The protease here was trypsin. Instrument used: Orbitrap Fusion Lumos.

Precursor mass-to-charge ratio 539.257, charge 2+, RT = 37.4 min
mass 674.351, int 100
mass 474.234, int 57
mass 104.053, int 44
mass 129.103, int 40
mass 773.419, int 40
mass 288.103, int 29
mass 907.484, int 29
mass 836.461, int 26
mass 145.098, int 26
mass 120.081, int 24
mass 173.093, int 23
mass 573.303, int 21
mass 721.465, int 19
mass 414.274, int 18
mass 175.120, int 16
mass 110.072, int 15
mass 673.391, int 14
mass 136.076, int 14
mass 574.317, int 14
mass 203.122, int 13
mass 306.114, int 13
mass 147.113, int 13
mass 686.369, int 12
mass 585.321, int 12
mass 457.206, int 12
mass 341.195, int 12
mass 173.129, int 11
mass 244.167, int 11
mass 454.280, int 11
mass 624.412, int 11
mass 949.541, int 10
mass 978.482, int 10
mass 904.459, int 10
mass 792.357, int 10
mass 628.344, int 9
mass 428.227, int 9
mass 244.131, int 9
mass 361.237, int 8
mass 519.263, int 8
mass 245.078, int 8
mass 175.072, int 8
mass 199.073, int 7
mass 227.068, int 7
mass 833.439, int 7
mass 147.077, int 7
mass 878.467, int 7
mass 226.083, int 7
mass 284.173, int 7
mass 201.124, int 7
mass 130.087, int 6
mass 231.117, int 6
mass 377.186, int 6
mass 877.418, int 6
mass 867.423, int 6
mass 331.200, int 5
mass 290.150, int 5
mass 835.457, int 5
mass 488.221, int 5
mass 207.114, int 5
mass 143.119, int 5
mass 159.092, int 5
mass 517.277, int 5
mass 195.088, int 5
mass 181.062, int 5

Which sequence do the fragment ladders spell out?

Charge 2+ and m/z 539.257 put the neutral mass of the precursor at 1076.499 Da.

The y ions, taken from the C-terminus, build up from water plus a proton (19.018):
y1 147.113: +128.095 = K
y2 284.173: +137.060 = H
y3 341.195: +57.022 = G
y4 454.280: +113.085 = L/I
y5 585.321: +131.041 = M
y6 686.369: +101.048 = T
y7 833.439: +147.070 = F
Taking the last y ion from MH+ leaves 244.07 = a gap that may be D + E (this step gives no order)

Sequence with mass gaps: <244.07>FTMLGHK. Each L may be isoleucine.

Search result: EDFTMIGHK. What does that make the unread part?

ED weighs 244.070, for the gap of 244.07.
The peptide's calculated mass is 1076.496 Da.

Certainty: high, 99%
Fragment ions: 104.053 is Imm-M, 129.103 is y1-H2O, 120.081 is Imm-F, 110.072 is Imm-H, 147.113 is y1, 686.369 is y6, 585.321 is y5, 341.195 is y3, 454.280 is y4, 245.078 is b2, 227.068 is b2-H2O, 833.439 is y7, 284.173 is y2, 130.087 is y1-NH3